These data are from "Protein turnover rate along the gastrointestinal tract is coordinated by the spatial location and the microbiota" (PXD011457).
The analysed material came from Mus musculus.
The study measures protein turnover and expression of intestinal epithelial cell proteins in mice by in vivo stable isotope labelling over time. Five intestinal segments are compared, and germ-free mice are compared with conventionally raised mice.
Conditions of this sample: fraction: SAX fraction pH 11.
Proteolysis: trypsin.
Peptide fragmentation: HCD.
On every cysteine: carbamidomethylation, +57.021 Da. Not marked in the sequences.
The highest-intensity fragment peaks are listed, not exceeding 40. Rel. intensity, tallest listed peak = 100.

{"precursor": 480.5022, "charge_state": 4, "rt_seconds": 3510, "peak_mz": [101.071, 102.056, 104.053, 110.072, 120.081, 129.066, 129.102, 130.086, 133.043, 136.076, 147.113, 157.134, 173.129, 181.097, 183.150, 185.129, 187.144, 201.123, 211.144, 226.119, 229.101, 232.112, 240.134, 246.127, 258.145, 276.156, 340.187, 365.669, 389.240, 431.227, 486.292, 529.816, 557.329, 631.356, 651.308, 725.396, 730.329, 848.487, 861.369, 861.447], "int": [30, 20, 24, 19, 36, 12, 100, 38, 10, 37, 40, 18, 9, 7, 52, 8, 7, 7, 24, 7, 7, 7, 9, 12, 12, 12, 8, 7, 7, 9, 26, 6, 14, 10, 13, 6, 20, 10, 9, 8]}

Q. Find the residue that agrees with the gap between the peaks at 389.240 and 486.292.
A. The separation is 97.052, consistent with proline (P) at residue mass 97.053.

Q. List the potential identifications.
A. CIRNEGMPIYKAPLEK (prob. 0.99)

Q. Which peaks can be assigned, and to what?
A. 147.11 -> y1 +K; 276.16 -> y2 +E; 389.24 -> y3 +L; 486.29 -> y4 +P; 557.33 -> y5 +A; 848.49 -> y7 +YK; 529.82 -> y9++ +PI; 730.33 -> b6; 365.67 -> b6++; 861.37 -> b7 +M; 129.10 -> y1-H2O; 130.09 -> y1-NH3; 258.15 -> y2-H2O; 133.04 -> a1; 246.13 -> a2; 340.19 -> internal PLE; 102.06 -> Imm-E; 104.05 -> Imm-M; 136.08 -> Imm-Y

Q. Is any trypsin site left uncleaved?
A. The peptide has 2, after R3 and K11.